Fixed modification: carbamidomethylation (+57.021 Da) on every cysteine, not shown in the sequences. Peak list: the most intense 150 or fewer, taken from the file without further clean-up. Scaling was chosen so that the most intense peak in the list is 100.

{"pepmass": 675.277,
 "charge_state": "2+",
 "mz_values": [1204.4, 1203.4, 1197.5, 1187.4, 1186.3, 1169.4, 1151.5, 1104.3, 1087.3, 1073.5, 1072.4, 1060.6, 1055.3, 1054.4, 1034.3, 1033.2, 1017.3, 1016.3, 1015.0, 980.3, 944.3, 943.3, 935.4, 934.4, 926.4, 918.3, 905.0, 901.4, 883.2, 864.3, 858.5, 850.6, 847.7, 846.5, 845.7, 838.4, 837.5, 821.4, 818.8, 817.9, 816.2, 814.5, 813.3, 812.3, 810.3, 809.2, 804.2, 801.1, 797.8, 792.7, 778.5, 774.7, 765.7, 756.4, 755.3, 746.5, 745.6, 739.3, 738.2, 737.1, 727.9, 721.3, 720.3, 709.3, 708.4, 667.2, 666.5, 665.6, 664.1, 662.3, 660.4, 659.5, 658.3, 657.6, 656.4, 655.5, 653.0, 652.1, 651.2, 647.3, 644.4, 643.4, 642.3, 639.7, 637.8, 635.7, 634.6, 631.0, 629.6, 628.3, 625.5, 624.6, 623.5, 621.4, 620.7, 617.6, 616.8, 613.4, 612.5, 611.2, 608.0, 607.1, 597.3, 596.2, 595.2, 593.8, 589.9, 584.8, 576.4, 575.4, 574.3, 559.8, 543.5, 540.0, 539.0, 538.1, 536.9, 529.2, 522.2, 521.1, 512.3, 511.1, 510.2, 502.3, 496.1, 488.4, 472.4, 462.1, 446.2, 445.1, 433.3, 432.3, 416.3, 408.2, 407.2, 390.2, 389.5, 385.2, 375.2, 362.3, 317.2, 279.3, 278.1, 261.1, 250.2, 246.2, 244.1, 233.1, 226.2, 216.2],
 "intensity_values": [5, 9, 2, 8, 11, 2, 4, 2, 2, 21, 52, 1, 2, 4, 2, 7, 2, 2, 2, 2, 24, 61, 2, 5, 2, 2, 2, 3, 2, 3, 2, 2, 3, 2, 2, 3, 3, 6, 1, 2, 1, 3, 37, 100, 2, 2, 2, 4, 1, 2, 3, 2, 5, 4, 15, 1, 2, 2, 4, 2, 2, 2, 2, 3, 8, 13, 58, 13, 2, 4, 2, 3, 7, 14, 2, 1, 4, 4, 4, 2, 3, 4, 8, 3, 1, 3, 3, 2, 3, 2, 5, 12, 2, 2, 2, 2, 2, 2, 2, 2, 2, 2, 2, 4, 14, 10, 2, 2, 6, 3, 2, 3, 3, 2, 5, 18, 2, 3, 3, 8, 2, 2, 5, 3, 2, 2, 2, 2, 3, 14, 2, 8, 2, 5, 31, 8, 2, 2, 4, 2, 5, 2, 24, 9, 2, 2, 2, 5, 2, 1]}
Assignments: 246.2 is y2, 261.1 is b2-NH3, 278.1 is b2, 317.2 is y3, 390.2 is b3-NH3, 407.2 is b3, 408.2 is b3 M+1, 432.3 is y4, 433.3 is y4 M+1, 510.2 is a4, 521.1 is b4-NH3, 522.2 is b4-NH3 M+1, 538.1 is b4, 539.0 is b4 M+1, 593.8 is y10^2, 595.2 is y5, 596.2 is y5 M+1, 666.5 is precursor-H2O^2, 667.2 is precursor-NH3^2, 755.3 is y6, 756.4 is y6 M+1, 812.3 is y7, 813.3 is y7 M+1, 918.3 is b7, 943.3 is y8, 944.3 is y8 M+1, 1033.2 is b8, 1034.3 is b8 M+1, 1054.4 is y9-H2O, 1072.4 is y9, 1073.5 is y9 M+1, 1087.3 is b9-NH3, 1104.3 is b9, 1186.3 is y10 or b10-NH3, 1203.4 is b10, 1204.4 is b10 M+1
Likeliest peptide: YNEMGCYDAVK
Probability: 0.99
Mods: only the fixed ones
Molecular formula: C57H84N14O20S2
Matched intensity: 63%
Neutral mass: 1348.539 Da
Order taken from the database: none

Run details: The sample originates from Magallana gigas. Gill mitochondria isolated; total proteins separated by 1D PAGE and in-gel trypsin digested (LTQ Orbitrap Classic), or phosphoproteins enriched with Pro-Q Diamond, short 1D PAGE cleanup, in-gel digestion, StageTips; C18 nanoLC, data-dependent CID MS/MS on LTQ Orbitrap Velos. Conditions of this sample: material: gill mitochondria; extract: phosphoprotein-enriched mitochondrial proteins. The proteins were cleaved with trypsin. Low-resolution MS/MS; allow 0.5 m/z on fragment masses.